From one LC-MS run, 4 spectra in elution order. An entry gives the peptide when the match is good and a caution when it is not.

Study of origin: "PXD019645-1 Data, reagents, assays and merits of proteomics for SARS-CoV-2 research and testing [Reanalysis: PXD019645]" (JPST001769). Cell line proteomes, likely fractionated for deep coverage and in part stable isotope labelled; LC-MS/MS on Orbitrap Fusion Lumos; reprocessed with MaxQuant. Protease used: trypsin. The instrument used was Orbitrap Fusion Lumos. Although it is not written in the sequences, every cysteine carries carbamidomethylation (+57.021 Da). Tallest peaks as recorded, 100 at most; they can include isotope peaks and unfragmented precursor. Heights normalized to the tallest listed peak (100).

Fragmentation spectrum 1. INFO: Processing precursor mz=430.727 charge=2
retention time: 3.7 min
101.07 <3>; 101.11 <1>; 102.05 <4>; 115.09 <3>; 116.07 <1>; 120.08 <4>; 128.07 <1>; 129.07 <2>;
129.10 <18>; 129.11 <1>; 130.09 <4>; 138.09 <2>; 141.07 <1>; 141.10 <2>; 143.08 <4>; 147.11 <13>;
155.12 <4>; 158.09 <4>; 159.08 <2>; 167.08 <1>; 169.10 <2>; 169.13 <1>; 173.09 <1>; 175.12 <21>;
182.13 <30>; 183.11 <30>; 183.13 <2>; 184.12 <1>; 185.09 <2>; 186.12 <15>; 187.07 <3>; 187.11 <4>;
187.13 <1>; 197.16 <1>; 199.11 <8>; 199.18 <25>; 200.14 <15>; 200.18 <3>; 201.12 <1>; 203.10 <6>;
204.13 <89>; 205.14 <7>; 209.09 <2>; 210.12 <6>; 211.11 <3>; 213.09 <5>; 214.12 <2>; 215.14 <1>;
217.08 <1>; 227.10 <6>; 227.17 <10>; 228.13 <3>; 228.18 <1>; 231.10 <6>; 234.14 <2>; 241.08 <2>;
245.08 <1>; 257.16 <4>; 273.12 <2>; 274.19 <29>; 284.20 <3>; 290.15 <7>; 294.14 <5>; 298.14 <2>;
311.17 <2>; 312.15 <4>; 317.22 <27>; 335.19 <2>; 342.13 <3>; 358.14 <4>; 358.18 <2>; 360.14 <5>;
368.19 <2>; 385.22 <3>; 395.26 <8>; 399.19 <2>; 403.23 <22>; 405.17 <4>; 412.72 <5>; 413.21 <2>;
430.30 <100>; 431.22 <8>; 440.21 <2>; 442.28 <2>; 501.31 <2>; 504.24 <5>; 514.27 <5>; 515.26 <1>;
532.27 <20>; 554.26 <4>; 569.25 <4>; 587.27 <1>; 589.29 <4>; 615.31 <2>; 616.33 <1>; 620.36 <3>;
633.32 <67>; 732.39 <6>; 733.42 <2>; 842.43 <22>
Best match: QVTEEVR
Est. probability: 0.99
Lower-ranked matches: none close
Modifications: none
Assigned peaks: y5 at 633.32, y2 at 274.19, y3 at 403.23, y1 at 175.12, y4 at 532.27, a2 at 200.14, b2-H2O at 210.12, y6 at 732.39, TEE internal at 360.14, y1-NH3 at 158.09, b5-H2O at 569.25, b3-NH3 at 312.15, immonium E at 102.05, y2-NH3 at 257.16, y3-H2O at 385.22, TEE-H2O internal at 342.13, b2 at 228.13, b2-NH3 at 211.11, a1 at 101.07, y6-NH3 2+ at 358.18, b4-H2O at 440.21, b3-H2O at 311.17, y5-H2O at 615.31, b5 at 587.27, immonium R at 129.11

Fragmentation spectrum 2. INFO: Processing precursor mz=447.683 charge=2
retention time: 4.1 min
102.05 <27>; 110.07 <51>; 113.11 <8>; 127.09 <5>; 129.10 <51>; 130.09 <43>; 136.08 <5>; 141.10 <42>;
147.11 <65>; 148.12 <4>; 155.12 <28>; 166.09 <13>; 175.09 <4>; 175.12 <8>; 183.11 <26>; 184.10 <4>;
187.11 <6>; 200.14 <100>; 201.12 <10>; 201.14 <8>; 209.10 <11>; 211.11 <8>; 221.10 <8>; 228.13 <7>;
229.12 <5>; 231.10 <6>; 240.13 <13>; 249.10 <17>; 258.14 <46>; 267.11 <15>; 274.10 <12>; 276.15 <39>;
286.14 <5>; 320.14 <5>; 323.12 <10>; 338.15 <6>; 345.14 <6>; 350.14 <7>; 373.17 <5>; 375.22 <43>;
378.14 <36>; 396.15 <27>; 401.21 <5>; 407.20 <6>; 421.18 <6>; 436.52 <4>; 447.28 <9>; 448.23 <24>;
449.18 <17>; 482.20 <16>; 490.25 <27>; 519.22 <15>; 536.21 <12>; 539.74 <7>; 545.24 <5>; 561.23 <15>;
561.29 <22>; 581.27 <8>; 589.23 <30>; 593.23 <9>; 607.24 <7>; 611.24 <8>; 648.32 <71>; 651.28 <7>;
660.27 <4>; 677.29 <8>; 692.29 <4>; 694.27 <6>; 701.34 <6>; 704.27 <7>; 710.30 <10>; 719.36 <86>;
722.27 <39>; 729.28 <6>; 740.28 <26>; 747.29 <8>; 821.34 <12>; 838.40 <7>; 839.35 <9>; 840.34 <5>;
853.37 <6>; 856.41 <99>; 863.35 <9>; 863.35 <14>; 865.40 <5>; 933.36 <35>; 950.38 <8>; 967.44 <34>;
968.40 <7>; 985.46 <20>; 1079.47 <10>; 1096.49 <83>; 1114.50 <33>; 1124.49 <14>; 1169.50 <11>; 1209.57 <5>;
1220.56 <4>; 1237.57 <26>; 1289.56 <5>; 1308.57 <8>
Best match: no confident match

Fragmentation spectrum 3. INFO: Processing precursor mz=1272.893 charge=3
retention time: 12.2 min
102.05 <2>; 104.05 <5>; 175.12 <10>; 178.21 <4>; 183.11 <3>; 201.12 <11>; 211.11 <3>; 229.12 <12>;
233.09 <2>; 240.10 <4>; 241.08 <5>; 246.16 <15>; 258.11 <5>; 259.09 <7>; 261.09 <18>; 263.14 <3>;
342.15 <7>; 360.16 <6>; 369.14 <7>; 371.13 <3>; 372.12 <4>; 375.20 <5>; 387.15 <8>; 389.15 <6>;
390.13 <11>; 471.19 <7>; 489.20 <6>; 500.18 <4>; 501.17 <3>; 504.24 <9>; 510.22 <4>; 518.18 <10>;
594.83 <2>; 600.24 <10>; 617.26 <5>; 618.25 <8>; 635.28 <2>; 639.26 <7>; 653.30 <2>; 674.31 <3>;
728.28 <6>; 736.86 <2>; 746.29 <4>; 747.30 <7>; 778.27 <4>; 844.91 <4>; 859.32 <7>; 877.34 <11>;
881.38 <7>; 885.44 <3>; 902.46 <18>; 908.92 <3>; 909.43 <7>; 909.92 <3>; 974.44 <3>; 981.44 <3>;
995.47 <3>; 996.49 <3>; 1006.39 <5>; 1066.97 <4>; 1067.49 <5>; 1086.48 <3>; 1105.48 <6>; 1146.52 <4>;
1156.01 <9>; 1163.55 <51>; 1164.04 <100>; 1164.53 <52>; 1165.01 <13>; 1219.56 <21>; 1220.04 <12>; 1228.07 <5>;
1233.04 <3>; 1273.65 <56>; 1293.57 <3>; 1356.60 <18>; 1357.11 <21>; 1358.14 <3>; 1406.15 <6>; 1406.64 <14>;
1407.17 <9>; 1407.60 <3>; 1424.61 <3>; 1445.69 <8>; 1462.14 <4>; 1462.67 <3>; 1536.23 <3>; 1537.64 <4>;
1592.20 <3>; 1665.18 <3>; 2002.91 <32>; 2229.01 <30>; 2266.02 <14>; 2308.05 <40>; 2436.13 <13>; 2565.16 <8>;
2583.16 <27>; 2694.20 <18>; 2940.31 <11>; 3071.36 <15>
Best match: EVMEEQMEVEEQPPEGEEIEVAEEDRLEEEAR
Est. probability: 0.99
Lower-ranked matches: none close
Modifications: none
Assigned peaks: y20 2+ at 1163.55, y20-H2O at 2308.05, y17 at 2002.91, y19 at 2229.01, y22 at 2583.16, y7 at 902.46, y23-H2O at 2694.20, ME internal at 261.09, y23 2+ at 1356.60, y2 at 246.16, y26 at 3071.36, y24 2+ 13C at 1406.64, y21-H2O at 2436.13, b2 at 229.12, a2 at 201.12, b7 at 877.34, y25 at 2940.31, MEE internal at 390.13, b5-H2O at 600.24, y1 at 175.12, y4 at 504.24, y22-H2O at 2565.16, y12 at 1445.69, EEQ internal at 387.15, b5 at 618.25, EE internal at 259.09, b3-H2O at 342.15, b7-H2O at 859.32, EEQ-H2O internal at 369.14, b4-H2O at 471.19, PPEGEE internal at 639.26, EQM internal at 389.15, y24 2+ at 1406.15, b4 at 489.20, b6-H2O at 728.28, b3 at 360.16, y3 at 375.20, EE-H2O internal at 241.08, b8 at 1006.39, immonium M at 104.05, EQ internal at 258.11, b6 at 746.29, MEE-H2O internal at 372.12, y25-NH3 2+ at 1462.14, PPEGE internal at 510.22, EQ-H2O internal at 240.10, y15 2+ at 908.92, y7-NH3 at 885.44, b2-H2O at 211.11, a1 at 102.05, ME-CO internal at 233.09

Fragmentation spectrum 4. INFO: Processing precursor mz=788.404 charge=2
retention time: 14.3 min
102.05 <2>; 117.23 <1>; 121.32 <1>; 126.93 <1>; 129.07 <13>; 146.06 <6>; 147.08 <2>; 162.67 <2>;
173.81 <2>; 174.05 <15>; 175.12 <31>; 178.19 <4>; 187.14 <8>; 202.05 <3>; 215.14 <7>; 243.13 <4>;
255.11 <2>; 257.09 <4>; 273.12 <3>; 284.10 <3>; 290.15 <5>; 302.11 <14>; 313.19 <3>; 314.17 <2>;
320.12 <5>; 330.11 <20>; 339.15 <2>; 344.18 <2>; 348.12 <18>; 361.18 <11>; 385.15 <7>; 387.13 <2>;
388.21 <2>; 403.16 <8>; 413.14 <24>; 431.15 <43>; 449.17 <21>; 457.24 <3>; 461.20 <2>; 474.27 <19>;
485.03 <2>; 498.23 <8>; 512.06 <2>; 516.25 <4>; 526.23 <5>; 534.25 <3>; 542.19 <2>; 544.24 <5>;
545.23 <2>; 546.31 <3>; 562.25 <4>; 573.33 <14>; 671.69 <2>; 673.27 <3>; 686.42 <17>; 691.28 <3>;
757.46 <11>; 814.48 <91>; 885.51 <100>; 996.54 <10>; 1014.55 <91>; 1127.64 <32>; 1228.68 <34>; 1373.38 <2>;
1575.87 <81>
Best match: not identified